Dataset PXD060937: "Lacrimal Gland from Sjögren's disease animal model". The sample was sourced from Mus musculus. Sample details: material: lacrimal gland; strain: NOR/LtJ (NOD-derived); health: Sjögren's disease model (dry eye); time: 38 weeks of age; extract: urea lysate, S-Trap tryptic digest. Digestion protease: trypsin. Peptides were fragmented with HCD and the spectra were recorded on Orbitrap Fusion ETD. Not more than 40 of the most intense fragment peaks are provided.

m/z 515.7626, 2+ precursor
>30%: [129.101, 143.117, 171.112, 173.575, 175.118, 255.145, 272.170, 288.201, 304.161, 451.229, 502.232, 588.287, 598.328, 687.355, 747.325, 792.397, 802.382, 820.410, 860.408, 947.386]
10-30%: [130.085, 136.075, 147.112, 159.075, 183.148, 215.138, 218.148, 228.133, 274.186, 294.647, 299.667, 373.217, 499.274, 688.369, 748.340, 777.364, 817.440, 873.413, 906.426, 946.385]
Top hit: AVLC[Methylthio]PQPTR
Probability correct: 0.99
Competing matches: n/a
Theoretical neutral mass: 1029.5100 Da
Cleavages seen: 5 of 8
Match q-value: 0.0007
Fragment ions: 598.328 [y5], 175.118 [y1], 860.408 [y7], 747.325 [y6], 143.117 [a2], 171.112 [b2], 299.667 [y5++], 373.217 [y3]